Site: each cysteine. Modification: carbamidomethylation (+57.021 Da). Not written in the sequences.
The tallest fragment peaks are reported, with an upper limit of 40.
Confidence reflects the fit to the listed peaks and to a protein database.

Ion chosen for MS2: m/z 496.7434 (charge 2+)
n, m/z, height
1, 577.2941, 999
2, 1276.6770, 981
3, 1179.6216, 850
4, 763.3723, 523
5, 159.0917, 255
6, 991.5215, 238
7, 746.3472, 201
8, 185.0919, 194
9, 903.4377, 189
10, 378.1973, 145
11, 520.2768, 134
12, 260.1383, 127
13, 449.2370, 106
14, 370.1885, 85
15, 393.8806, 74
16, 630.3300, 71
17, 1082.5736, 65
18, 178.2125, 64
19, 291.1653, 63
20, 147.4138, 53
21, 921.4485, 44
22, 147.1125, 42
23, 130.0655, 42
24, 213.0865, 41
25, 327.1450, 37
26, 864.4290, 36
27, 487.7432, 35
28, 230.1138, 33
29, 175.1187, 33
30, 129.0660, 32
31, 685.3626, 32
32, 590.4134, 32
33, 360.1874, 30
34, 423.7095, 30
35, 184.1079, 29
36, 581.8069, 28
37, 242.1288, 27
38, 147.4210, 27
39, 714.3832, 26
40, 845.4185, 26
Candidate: AGTWGAASGSK, probability 99%
Mods: none | Explained intensity: 48% | Backbone bonds with an ion: 9 of 10 | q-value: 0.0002 | Source protein: Uncharacterized protein LOC113496173 isoform X1 (LOC113496173, A0A7E5VRZ5) | Protein positions: 326-336 | Taxon: Trichoplusia ni | Stretches of unproven order: G9-S10
Ion assignments: 577.2941 is y7, 763.3723 is y8, 159.0917 is imm(W), 746.3472 is y8-NH3, 903.4377 is y10-H2O, 378.1973 is y4, 520.2768 is y6, 449.2370 is y5, 291.1653 is y3, 921.4485 is y10, 147.1125 is y1, 864.4290 is y9, 487.7432 is precursor-H2O++, 230.1138 is b3, 129.0660 is b2, 360.1874 is y4-H2O, 423.7095 is y9-H2O++

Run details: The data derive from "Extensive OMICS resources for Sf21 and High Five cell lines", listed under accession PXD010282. The study covers Spodoptera frugiperda and Trichoplusia ni. Recorded for this sample: strain: High Five; material: cells; extract: tryptic peptides, high pH reversed-phase prefractionated; method: MaxQuant Andromeda peak list, HCD FTMS. Proteins were subjected to digestion with trypsin. Peaks come from MaxQuant's processed lists, in which most multiply charged fragments are given as 1+.